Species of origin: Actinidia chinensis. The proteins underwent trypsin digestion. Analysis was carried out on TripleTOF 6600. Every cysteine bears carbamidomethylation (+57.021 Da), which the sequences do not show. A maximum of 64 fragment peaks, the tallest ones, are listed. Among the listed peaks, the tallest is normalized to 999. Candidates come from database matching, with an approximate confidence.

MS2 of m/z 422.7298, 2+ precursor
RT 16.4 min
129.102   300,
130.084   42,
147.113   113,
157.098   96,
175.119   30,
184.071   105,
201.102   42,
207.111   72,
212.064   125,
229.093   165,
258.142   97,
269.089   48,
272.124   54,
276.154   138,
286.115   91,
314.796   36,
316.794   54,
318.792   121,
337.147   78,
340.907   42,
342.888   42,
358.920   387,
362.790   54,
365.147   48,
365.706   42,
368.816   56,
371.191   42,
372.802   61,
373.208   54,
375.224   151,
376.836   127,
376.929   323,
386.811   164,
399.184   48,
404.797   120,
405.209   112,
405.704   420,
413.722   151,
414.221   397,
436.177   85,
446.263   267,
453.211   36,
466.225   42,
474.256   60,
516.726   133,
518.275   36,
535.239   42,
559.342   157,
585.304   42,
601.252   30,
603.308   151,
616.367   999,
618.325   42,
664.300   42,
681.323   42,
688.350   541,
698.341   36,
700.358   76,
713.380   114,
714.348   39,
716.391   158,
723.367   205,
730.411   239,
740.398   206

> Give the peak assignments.
147.113  y1
276.154  y2
375.224  y3
446.263  y4
559.342  y5
616.367  y6
730.411  y7
365.706  y7^2
229.093  b2
286.115  b3
698.341  b7
129.102  y1-H2O
130.084  y1-NH3
258.142  y2-H2O
713.380  y7-NH3
212.064  b2-NH3
269.089  b3-NH3
453.211  b5-NH3
681.323  b7-NH3
413.722  prec-H2O^2
414.221  prec-NH3^2

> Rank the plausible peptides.
1) NNGLAVEK [0.99]

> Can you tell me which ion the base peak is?
m/z 616.367 is identified as y6, representing the last 6 residues (GLAVEK), charge 1+.

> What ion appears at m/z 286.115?
Peak m/z 286.115 -> b3: the first 3 residues (NNG), charge 1+.

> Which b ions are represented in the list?
b2, b3 and b7.